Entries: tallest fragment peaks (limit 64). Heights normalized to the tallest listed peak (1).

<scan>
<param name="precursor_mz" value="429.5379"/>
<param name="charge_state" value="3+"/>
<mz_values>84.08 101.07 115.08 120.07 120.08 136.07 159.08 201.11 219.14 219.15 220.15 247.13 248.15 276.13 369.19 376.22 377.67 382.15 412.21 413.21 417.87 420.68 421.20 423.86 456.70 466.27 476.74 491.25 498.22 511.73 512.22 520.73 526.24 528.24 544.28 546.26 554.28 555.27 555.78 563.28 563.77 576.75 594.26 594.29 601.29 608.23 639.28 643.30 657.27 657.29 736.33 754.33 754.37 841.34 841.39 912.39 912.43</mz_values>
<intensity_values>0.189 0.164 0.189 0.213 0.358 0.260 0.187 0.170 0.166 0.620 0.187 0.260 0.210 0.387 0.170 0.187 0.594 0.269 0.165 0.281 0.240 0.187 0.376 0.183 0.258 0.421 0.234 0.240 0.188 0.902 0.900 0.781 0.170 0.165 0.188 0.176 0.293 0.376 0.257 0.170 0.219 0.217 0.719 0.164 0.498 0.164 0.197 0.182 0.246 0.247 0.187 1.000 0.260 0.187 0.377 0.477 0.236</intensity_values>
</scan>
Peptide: VFQASPEDHEK
Certainty: 0.99
Modifications: none
Molecular formula: C56H83N15O20
Calculated mass: 1285.5939 Da
Precursor mass error: -1.6 ppm
Cleavages seen: 7 of 10
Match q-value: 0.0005
Interpreted peaks:
84.08,immonium K-NH3
101.07,immonium Q
120.08,immonium F
159.08,int AS
219.15,a2
276.13,int FQ
377.67,y6++
413.21,y3
423.86,prec-NH3+++
456.70,y8++
511.73,y9-H2O++
512.22,y9-NH3++
520.73,y9++
528.24,y4
594.26,y10++
639.28,y5-H2O
657.27,y5
736.33,y6-H2O
754.33,y6
912.39,y8

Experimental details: Sample organism: Homo sapiens. Sample details: strain: 414C2 induced pluripotent stem cell line; material: cells. Protein digestion was performed with trypsin. MS used: TripleTOF 5600.